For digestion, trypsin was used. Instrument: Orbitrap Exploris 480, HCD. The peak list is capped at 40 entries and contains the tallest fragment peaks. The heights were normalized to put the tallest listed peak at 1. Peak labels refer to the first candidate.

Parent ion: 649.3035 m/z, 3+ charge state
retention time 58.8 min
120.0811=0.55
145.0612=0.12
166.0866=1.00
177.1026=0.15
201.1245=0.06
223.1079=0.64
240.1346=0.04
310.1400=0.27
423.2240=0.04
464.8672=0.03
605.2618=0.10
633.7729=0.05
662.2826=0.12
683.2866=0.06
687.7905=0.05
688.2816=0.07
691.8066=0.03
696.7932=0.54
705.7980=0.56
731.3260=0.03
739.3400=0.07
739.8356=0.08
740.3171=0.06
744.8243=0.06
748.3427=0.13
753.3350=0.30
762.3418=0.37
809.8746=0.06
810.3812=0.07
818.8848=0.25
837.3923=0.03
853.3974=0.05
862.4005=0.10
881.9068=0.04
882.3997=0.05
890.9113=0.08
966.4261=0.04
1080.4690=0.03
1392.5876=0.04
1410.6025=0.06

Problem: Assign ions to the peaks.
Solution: 166.09 is y1, 223.11 is y2, 310.14 is y3, 423.22 is y4, 837.39 is b7, 966.43 is b8, 1080.47 is b9, 605.26 is b10^2+, 633.77 is b11^2+, 662.28 is b12^2+, 1410.60 is b13, 705.80 is b13^2+, 762.34 is b14^2+, 818.88 is b15^2+, 862.40 is b16^2+, 890.91 is b17^2+, 1392.59 is b13-H2O, 696.79 is b13-H2O^2+, 753.34 is b14-H2O^2+, 809.87 is b15-H2O^2+, 853.40 is b16-H2O^2+, 881.91 is b17-H2O^2+, 882.40 is b17-NH3^2+, 145.06 is int(GS), 201.12 is int(SI), 120.08 is imm F, 810.38 is b15-H2O^2+ 13C

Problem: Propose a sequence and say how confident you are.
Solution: GKHQQEEENEGGSILSGF
Conf.: 0.99
Could also be: none

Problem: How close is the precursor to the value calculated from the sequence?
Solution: The expected m/z is 649.3011, making the error +3.8 ppm.

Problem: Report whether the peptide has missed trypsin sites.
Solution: No cut occurred after K2, so the count is 1.

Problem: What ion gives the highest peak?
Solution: Identity of m/z 166.0866: y1 - the last residue (F), charge 1+.